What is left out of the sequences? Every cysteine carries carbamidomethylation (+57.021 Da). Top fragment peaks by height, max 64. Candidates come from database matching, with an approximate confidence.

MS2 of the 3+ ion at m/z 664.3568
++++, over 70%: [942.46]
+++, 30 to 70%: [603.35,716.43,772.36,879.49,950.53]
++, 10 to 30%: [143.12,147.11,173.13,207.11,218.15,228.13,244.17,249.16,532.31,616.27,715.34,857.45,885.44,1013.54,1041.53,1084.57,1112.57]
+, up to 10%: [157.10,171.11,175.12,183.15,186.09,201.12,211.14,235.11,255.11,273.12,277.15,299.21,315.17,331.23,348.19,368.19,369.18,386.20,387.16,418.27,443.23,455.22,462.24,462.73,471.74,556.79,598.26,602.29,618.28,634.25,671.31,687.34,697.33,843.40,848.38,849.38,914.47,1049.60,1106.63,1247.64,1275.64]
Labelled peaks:
- 143.12: int. GL-CO
- 147.11: y1
- 157.10: int. VG
- 171.11: int. GL
- 186.09: int. AN
- 201.12: y2-NH3
- 207.11: int. AY-CO
- 218.15: y2
- 228.13: int. GLG
- 235.11: int. AY
- 249.16: int. YI-CO
- 255.11: b2-NH3
- 273.12: int. ANS
- 277.15: int. YI
- 315.17: int. NSI
- 331.23: y3
- 348.19: int. AYI
- 386.20: int. QTVG
- 387.16: b3
- 418.27: y4
- 443.23: b8++
- 462.24: int. YIAN
- 462.73: b9-H2O++
- 471.74: b9++
- 532.31: y5
- 556.79: b11++
- 598.26: b5-H2O
- 603.35: y6
- 616.27: b5
- 687.34: a6
- 697.33: b6-H2O
- 715.34: b6
- 716.43: y7
- 772.36: b7
- 857.45: a8
- 879.49: y8
- 885.44: b8
- 914.47: b18-NH3++
- 942.46: b9
- 950.53: y9
- 1013.54: a10
- 1041.53: b10
- 1049.60: y10
- 1084.57: a11
- 1106.63: y11
- 1112.57: b11
- 1247.64: a12
- 1275.64: b12
Top hit: DRDQTVGLGVAYIANSIAK
How sure: near certain, 99%
Modified residues: none
Chemical formula: C86H143N25O29
Monoisotopic mass: 1990.0484 Da
Share of listed intensity explained: 90%
Cleavages seen: 15 of 18
Protein: Gelsolin (gsna, A0A8C4GNV4)
Location: 347-365
Measured neutral mass: 1990.049 Da

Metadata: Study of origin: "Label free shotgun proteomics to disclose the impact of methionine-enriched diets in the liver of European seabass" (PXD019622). Source organism: Dicentrarchus labrax. The sample: material: liver; time: 85 days of feeding. Proteins were cut into peptides with trypsin. The experiment used Q Exactive as its mass spectrometer.